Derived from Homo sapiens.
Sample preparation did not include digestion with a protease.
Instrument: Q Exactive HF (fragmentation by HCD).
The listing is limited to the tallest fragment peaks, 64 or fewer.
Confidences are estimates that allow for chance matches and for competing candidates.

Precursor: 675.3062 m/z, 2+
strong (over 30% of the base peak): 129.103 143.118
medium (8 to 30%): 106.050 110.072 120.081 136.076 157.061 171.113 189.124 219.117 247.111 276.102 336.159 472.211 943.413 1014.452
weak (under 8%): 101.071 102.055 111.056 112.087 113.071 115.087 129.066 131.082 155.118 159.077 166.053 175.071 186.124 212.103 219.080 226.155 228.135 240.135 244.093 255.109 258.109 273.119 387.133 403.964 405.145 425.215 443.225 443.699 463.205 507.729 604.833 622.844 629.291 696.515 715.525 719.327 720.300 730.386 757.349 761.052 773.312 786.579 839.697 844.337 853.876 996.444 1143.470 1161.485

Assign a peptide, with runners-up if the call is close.
AVGGSAGEQEGAM(ox)VA
Confidence in the match: 0.99

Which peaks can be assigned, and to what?
* 101.07 = Imm-Q
* 102.06 = Imm-E
* 143.12 = a2
* 171.11 = b2
* 189.12 = y2
* 228.14 = b3
* 258.11 = int AGE
* 273.12 = int GGSA
* 276.10 = int GAM(ox)
* 336.16 = y3
* 405.15 = int EGAM(ox)
* 425.22 = b6-H2O
* 443.23 = b6
* 629.29 = b8
* 757.35 = b9
* 943.41 = b11
* 996.44 = b12-H2O
* 1014.45 = b12
* 1143.47 = b13-H2O
* 1161.49 = b13

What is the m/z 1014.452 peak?
That's b12 at m/z 1014.452, in other words the first 12 residues (AVGGSAGEQEGA), charge 1+.